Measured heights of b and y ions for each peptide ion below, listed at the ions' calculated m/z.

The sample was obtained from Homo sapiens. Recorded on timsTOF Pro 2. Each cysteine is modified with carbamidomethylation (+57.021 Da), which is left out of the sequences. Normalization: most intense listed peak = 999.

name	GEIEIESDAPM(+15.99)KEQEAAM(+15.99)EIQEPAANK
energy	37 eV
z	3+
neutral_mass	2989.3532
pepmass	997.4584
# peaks
{1023.977, 999} (y18²⁺)
{944.421, 817} (b9)
{629.325, 766} (y6)
{1117.496, 673} (b20²⁺)
{887.396, 648} (b16²⁺)
{901.933, 626} (y16²⁺)
{873.384, 495} (b8)
{787.356, 487} (b14²⁺)
{1246.046, 432} (b22²⁺)
{500.283, 428} (y5)
{757.384, 419} (y7)
{1160.525, 351} (y21²⁺)
{1225.047, 296} (y22²⁺)
{261.156, 292} (y2)
{542.282, 284} (b5)
{996.432, 93} (b18²⁺)
//

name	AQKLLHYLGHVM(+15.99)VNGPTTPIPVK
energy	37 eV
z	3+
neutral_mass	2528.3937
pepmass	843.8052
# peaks
{989.022, 999} (b18²⁺)
{554.366, 815} (b5)
{938.499, 785} (b17²⁺)
{1094.091, 646} (b20²⁺)
{343.234, 639} (y3)
{753.916, 601} (b13²⁺)
{1165.656, 590} (y21²⁺)
{441.282, 544} (b4)
{581.330, 451} (b10²⁺)
{839.448, 424} (b15²⁺)
{854.488, 421} (b7)
{1045.067, 413} (y19²⁺)
{553.371, 398} (y5)
{909.540, 342} (y9)
{1122.652, 304} (y11)
{1161.653, 282} (b10)
{1024.594, 274} (b9)
{753.411, 248} (y14²⁺)
{691.425, 244} (b6)
{1260.721, 222} (b11)
//

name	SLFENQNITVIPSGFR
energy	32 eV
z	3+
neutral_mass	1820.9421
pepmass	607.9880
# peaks
{563.294, 999} (y5)
{989.578, 819} (y9)
{676.378, 635} (y6)
{833.379, 506} (b7)
{673.365, 426} (y12²⁺)
{876.494, 426} (y8)
{466.241, 360} (y4)
{775.446, 351} (y7)
//

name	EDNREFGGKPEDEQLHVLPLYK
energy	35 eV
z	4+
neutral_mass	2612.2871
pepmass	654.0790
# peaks
{644.263, 999} (b5)
{520.313, 939} (y4)
{790.920, 886} (y13²⁺)
{941.422, 762} (b16²⁺)
{905.375, 697} (b8)
{1033.470, 551} (b9)
{791.332, 516} (b6)
{517.239, 498} (b9²⁺)
{816.350, 495} (b14²⁺)
{633.397, 448} (y5)
{990.956, 445} (b17²⁺)
{742.393, 427} (y12²⁺)
{872.892, 421} (b15²⁺)
{848.353, 418} (b7)
{310.176, 406} (y2)
{435.266, 385} (y7²⁺)
{752.321, 338} (b13²⁺)
{732.465, 270} (y6)
{869.524, 264} (y7)
{1047.498, 231} (b18²⁺)
{565.765, 228} (b10²⁺)
{883.478, 210} (y15²⁺)
{911.989, 202} (y16²⁺)
{982.608, 181} (y8)
{1110.667, 175} (y9)
{515.221, 71} (b4)
//